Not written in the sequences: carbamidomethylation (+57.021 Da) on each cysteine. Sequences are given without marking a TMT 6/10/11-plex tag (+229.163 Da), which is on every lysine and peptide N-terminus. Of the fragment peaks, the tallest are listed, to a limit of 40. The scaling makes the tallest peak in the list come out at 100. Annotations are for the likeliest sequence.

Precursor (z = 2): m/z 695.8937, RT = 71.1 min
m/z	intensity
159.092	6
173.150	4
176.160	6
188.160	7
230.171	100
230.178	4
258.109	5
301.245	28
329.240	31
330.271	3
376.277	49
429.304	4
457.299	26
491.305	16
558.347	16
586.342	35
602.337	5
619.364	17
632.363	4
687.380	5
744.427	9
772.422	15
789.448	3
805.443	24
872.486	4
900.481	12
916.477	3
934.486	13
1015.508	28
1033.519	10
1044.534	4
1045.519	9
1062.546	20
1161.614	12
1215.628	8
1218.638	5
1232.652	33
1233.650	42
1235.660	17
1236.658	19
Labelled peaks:
ion	m/z
y1+	376.277
y2+	491.305
y3+	619.364
y4+	805.443
y5+	934.486
y6+	1062.546
b1+	329.240
b2+	457.299
b3+	586.342
b4+	772.422
b5+	900.481
b6+	1015.508
y3-NH3+	602.337
y5-H2O+	916.477
y6-H2O+	1044.534
y6-NH3+	1045.519
a1+	301.245
a2+	429.304
a3+	558.347
a4+	744.427
a5+	872.486
prec-NH3++	687.380
internal QE	258.109
Imm-W	159.092
tag ion	230.171
Best candidate: VQEWQDK
P(correct): 99%
Modifications: only the fixed ones | Molecular formula: C57[13C]8H101N13[15N]2O18 | Theoretical neutral mass: 1389.7658 Da | Error: +5.1 ppm | Matched intensity: 73% | Protein match: Pyridoxal phosphate homeostasis protein (Dhaf_4047, B8FT41) | Residues: 58-64 | Species: Desulfitobacterium hafniense | Order not fixed by the main ion series: none

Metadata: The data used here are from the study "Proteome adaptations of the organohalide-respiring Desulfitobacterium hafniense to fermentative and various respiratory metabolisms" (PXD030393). Sample from Desulfitobacterium hafniense DCB-2. Experimental condition: strain: DCB-2; material: cells; extract: OFF-Gel peptide fraction; fraction: 02. Proteolytic enzyme: trypsin. The measurements used Orbitrap Fusion Lumos as the mass spectrometer and HCD for fragmentation.